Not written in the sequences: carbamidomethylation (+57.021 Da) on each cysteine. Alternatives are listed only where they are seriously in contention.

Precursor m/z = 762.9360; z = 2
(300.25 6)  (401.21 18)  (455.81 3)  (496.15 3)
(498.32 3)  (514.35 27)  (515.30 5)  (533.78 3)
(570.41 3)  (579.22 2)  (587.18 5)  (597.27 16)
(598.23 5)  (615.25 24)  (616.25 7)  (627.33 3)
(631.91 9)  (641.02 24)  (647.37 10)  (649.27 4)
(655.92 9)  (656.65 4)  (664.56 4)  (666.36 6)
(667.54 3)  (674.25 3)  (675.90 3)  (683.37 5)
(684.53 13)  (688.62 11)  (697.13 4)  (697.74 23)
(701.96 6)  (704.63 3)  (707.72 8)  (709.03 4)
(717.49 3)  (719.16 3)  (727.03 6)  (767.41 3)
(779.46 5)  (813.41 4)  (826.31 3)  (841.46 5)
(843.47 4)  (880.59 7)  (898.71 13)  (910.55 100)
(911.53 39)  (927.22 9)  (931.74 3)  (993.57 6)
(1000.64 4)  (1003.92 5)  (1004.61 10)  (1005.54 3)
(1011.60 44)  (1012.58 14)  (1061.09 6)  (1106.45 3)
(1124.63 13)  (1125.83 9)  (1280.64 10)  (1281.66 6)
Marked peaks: 684.53 (y6), 910.55 (y8 +PE), 455.81 (y8^2+), 1011.60 (y9 +T), 655.92 (y12^2+ +GEL), 615.25 (b6), 841.46 (b8 +PE), 1280.64 (b12), 641.02 (b12^2+), 666.36 (y6-H2O), 496.15 (b5-H2O), 597.27 (b6-H2O), 587.18 (a6), 401.21 (y3 or b4), 514.35 (y4 or b5), 1124.63 (y10 or b11), 598.23 (b6-H2O isotope), 616.25 (b6 isotope), 911.53 (y8 isotope), 1012.58 (y9 isotope), 1281.66 (b12 isotope)
Proposed sequence: DVGELTPEGLLRII (confident)
Chemical formula: C68H117N17O22 | Mass error: +1.0 ppm | Backbone bonds with an ion: 5 of 13 | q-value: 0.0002 | From protein: Long-chain-fatty-acid--CoA ligase 1 (lcf1, O60135) | Species: Schizosaccharomyces pombe | Residues the ladder does not order: D1-V2, G3-L5, P7-E8, G9-R12

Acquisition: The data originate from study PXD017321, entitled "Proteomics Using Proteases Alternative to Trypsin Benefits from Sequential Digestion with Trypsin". Source organism: Schizosaccharomyces pombe OY26. Sample details: strain: oy26; material: whole cell lysate; extract: in-gel digest with AspN. Protein digestion was performed with Asp-N. The peptide ions were fragmented by CID; the mass spectrometer was LTQ Orbitrap Elite. Expect fragment mass errors of up to 0.5 m/z.